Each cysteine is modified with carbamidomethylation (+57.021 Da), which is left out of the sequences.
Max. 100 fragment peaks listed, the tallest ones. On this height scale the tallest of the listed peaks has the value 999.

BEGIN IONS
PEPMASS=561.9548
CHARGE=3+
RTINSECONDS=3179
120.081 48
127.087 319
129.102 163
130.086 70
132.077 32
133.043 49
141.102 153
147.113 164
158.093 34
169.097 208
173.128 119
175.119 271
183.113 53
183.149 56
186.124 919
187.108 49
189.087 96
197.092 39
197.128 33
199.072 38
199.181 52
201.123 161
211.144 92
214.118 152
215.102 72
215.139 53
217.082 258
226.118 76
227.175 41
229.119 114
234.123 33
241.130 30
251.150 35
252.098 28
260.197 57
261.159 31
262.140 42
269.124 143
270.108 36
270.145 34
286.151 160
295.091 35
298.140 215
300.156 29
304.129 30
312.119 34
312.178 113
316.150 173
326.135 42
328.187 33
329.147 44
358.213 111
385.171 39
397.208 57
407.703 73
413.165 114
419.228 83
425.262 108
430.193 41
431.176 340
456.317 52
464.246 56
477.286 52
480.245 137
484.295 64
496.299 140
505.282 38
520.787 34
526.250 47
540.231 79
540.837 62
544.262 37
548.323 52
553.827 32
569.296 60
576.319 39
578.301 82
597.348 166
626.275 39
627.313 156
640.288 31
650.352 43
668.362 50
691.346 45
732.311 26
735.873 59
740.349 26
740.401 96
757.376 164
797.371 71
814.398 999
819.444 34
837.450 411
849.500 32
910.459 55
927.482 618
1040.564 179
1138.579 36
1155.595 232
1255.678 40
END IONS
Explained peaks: 175.119 -> y1 +R, 312.178 -> y2 +H, 425.262 -> y3 +L, 496.299 -> y4 +A, 597.348 -> y5 +T, 814.398 -> y7 +GC, 407.703 -> y7 2+, 464.246 -> y8 2+ +L, 1040.564 -> y9 +I, 520.787 -> y9 2+, 1155.595 -> y10 +D, 578.301 -> y10 2+, 735.873 -> y13 2+ +DTV, 214.118 -> b2 +NV, 329.147 -> b3 +D, 430.193 -> b4 +T, 757.376 -> b7 +VDI, 927.482 -> b9 +LG, 158.093 -> y1-NH3, 797.371 -> y7-NH3, 569.296 -> y10-H2O 2+, 197.092 -> b2-NH3, 312.119 -> b3-NH3, 413.165 -> b4-NH3, 626.275 -> b6-H2O, 740.349 -> b7-NH3, 910.459 -> b9-NH3, 186.124 -> a2, 173.128 -> internal-TV-CO, 183.113 -> internal-TV-H2O, 187.108 -> internal-VD-CO, 189.087 -> internal-DT-CO, 199.072 -> internal-DT-H2O, 199.181 -> internal-IL-CO, 201.123 -> internal-TV, 215.102 -> internal-VD, 217.082 -> internal-DT, 227.175 -> internal-IL, 229.119 -> internal-DI, 251.150 -> internal-LH, 298.140 -> internal-VDT-H2O, 316.150 -> internal-VDT, 328.187 -> internal-VDI, 431.176 -> internal-DTVD, 133.043 -> imm C(cam)
Assignment: NVDTVDILGCTALHR, 99%
Mods: only the fixed ones
Chemical formula: C70H118N22O24S
Calculated monoisotopic mass: 1682.8410 Da
Error: +0.9 ppm
Cleavages seen: 13 of 14
Protein: Serine/threonine-protein phosphatase 6 regulatory ankyrin repeat subunit B (ANKRD44, Q8N8A2)
Protein's organism: Homo sapiens

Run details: organism=Homo sapiens. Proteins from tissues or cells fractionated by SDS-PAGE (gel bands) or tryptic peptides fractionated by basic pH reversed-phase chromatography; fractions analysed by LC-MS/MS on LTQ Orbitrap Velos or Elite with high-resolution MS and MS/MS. Recorded for this sample: clinical group: histologically normal; time: adult; material: CD4+ T cells; extract: basic reversed-phase peptide fractionation; method: basic reversed-phase fractionation, LTQ Orbitrap Elite; fraction: 12. The technique used to fragment the peptides was HCD.